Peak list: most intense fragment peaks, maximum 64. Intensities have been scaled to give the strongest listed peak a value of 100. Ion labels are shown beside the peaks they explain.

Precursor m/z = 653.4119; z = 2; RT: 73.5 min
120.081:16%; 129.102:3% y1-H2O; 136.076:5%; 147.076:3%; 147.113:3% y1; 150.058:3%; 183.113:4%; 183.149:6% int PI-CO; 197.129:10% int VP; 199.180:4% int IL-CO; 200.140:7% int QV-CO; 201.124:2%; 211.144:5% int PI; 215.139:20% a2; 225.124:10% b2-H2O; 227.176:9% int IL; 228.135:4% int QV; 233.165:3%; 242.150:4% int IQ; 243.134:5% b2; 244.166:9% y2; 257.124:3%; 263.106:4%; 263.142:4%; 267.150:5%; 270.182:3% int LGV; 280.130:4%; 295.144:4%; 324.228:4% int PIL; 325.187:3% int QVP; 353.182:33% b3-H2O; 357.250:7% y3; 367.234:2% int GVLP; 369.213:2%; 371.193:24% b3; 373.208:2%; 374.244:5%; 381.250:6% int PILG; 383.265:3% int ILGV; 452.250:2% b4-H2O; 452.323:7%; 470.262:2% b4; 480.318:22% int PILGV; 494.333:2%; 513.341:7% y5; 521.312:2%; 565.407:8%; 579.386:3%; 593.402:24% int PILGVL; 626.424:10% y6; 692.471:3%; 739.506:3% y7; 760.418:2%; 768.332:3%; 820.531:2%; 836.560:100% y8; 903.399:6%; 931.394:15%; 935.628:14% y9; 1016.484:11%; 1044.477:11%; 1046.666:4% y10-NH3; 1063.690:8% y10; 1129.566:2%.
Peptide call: EIQVPILGVLPK
Match confidence: 0.99
Close rivals: none found
Modifications: none | Mass error: +1.9 ppm | Share of listed intensity explained: 73% | Bonds covered: 9 of 11 | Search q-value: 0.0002 | Peptide ends: one end was not made by the enzyme | Order not shown by the fragments: E1-I2, G8-V9

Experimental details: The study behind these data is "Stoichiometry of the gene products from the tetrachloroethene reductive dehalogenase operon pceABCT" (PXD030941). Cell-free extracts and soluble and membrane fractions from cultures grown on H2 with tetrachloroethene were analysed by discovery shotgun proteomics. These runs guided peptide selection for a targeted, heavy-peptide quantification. Digestion enzyme: trypsin. Mass spectrometer used: Orbitrap Exploris 480.